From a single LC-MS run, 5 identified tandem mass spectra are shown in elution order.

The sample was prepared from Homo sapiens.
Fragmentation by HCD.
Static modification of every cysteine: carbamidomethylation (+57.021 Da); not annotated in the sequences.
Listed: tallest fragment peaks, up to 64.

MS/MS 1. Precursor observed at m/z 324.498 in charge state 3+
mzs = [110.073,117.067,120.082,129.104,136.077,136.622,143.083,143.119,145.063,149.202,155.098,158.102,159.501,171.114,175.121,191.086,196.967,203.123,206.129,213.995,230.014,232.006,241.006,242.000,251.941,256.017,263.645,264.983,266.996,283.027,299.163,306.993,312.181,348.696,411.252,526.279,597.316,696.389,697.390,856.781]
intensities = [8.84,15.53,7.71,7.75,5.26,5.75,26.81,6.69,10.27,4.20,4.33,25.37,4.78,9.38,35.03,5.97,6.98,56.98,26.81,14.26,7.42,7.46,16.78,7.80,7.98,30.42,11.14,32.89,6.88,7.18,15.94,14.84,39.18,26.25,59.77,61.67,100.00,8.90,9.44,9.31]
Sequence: GSMVADVHR
Estimated probability: 0.99
Close rivals: none
Peak annotations: imm(H) = 110.073 | a2 = 117.067 | internal VA-CO = 143.119 | b2 = 145.063 | internal VA = 171.114 | y1 = 175.121 | y3²⁺ = 206.129 | y4²⁺ = 263.645 | y5²⁺ = 299.163 | y2 = 312.181 | y6²⁺ = 348.696 | y3 = 411.252 | y4 = 526.279 | y5 = 597.316 | y6 = 696.389

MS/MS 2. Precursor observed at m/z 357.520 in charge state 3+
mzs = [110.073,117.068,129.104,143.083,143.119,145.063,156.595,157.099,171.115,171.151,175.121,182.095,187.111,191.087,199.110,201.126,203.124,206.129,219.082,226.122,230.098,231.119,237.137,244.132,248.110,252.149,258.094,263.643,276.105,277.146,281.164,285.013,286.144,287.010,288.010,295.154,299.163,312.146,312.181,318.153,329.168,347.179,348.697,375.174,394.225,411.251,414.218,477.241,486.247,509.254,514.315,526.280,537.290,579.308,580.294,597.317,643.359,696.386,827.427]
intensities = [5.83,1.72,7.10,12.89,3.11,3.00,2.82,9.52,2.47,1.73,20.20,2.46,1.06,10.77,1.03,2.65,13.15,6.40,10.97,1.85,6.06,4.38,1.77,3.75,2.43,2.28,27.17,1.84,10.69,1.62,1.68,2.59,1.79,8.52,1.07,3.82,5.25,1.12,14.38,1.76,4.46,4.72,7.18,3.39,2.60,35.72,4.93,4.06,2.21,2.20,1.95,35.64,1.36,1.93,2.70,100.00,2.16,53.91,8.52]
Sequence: VGSMVADVHR
Estimated probability: 0.99
Close rivals: none
Peak annotations: imm(H) = 110.073 | internal GS-CO = 117.068 | a2 = 129.104 | internal VA-CO = 143.119 | internal GS = 145.063 | y2²⁺ = 156.595 | b2 = 157.099 | internal VA = 171.115 | y1 = 175.121 | internal SM-CO = 191.087 | internal MV-CO = 203.124 | y3²⁺ = 206.129 | internal SM = 219.082 | b3-H2O = 226.122 | internal MV = 231.119 | internal VH = 237.137 | b3 = 244.132 | internal GSM-H2O = 258.094 | y4²⁺ = 263.643 | internal GSM = 276.105 | internal VAD = 286.144 | y2-NH3 = 295.154 | y5²⁺ = 299.163 | y2 = 312.181 | internal SMV = 318.153 | a4 = 347.179 | y6²⁺ = 348.697 | b4 = 375.174 | y3-NH3 = 394.225 | y3 = 411.251 | y7²⁺ = 414.218 | y9-H2O²⁺ = 477.241 | y9²⁺ = 486.247 | y4-NH3 = 509.254 | y4 = 526.280 | y5-H2O = 579.308 | y5-NH3 = 580.294 | y5 = 597.317 | y6 = 696.386 | y7 = 827.427

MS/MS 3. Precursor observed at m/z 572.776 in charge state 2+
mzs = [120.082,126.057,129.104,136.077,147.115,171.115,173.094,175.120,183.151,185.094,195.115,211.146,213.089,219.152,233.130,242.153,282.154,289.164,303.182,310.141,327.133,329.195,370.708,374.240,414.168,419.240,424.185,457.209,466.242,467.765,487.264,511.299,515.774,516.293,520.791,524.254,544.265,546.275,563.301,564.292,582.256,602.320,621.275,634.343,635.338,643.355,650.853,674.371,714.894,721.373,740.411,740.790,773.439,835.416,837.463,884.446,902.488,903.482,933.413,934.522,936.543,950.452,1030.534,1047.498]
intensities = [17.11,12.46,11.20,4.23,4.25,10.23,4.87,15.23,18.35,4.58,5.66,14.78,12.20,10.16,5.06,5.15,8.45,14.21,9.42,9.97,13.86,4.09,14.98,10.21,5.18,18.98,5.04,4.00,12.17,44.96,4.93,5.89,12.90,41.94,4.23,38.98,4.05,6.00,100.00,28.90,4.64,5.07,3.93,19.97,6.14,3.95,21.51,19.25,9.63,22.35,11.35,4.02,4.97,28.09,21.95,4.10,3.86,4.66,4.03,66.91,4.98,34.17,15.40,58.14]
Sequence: PPDNSAPYGAR
Estimated probability: 0.99
Close rivals: none
Peak annotations: imm(Y) = 136.077 | y1 = 175.120 | internal PD-CO = 185.094 | b2 = 195.115 | internal PD = 213.089 | y5²⁺ = 282.154 | y3 = 303.182 | b3 = 310.141 | internal PDN = 327.133 | internal PDNS = 414.168 | b4 = 424.185 | y4 = 466.242 | y10²⁺ = 524.254 | y5-NH3 = 546.275 | y5 = 563.301 | b6 = 582.256 | y6 = 634.343 | y7 = 721.373 | y8 = 835.416 | y9-NH3 = 933.413 | y9 = 950.452 | y10 = 1047.498

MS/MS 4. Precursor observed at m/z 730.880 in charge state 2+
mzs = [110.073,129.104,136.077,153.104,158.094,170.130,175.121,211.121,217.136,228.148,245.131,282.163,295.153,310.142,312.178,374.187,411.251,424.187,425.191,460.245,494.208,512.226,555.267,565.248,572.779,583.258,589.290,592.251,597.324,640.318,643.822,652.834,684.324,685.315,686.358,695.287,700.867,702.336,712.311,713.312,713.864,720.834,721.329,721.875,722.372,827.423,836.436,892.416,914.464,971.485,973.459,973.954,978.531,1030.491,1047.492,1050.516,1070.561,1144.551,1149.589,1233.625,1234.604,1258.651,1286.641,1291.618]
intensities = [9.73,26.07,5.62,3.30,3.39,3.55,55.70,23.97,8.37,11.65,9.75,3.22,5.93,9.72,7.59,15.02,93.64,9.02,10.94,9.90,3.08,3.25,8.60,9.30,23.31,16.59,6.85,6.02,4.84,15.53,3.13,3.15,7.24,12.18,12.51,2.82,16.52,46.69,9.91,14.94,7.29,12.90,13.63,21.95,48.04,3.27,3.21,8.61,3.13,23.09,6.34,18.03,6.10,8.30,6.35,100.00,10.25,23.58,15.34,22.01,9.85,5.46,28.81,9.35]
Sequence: ARYVGSMVADVHR
Estimated probability: 0.99
Close rivals: none
Peak annotations: imm(H) = 110.073 | imm(Y) = 136.077 | y1-NH3 = 158.094 | y1 = 175.121 | b2-NH3 = 211.121 | b2 = 228.148 | y2-NH3 = 295.153 | y2 = 312.178 | b3-NH3 = 374.187 | y3 = 411.251 | y5 = 597.324 | b12²⁺ = 643.822 | y12-H2O²⁺ = 686.358 | parent-H2O²⁺ = 721.875 | parent-NH3²⁺ = 722.372 | y7 = 827.423 | y8 = 914.464 | y9 = 971.485 | b10 = 1050.516 | y10 = 1070.561 | b11 = 1149.589 | y11 = 1233.625 | a12 = 1258.651 | b12 = 1286.641

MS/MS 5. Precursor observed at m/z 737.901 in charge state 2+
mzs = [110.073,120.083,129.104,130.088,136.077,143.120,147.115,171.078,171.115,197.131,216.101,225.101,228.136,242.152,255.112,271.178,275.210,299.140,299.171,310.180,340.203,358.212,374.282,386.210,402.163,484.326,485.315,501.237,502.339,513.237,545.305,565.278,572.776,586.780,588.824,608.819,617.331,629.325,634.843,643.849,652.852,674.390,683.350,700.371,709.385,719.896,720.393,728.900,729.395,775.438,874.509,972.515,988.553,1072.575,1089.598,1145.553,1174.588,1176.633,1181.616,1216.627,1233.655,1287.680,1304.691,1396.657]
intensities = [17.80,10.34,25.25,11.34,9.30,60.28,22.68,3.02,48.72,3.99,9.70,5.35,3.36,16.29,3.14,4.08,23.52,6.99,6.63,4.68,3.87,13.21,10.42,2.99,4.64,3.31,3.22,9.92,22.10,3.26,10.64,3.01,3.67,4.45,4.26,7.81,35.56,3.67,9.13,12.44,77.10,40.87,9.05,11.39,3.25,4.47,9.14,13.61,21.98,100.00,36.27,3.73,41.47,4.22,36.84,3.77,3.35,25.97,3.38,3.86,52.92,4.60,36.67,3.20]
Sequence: GIAGSTNVTGDQVKK
Estimated probability: 0.99
Close rivals: none
Peak annotations: y1-H2O = 129.104 | y1-NH3 = 130.088 | a2 = 143.120 | y1 = 147.115 | b2 = 171.115 | internal TN = 216.101 | internal QV = 228.136 | b3 = 242.152 | a4 = 271.178 | y2 = 275.210 | b4 = 299.171 | a5 = 358.212 | y3 = 374.282 | b5 = 386.210 | internal TGDQ = 402.163 | y4-H2O = 484.326 | y4-NH3 = 485.315 | y4 = 502.339 | y10²⁺ = 545.305 | y11²⁺ = 588.824 | y12-NH3²⁺ = 608.819 | y12²⁺ = 617.331 | y13-H2O²⁺ = 643.849 | y13²⁺ = 652.852 | y6 = 674.390 | b8-NH3 = 683.350 | b8 = 700.371 | y14²⁺ = 709.385 | parent-H2O²⁺ = 728.900 | parent-NH3²⁺ = 729.395 | y7 = 775.438 | y8 = 874.509 | y9 = 988.553 | y10-NH3 = 1072.575 | y10 = 1089.598 | y11 = 1176.633 | y12-NH3 = 1216.627 | y12 = 1233.655 | y13-NH3 = 1287.680 | y13 = 1304.691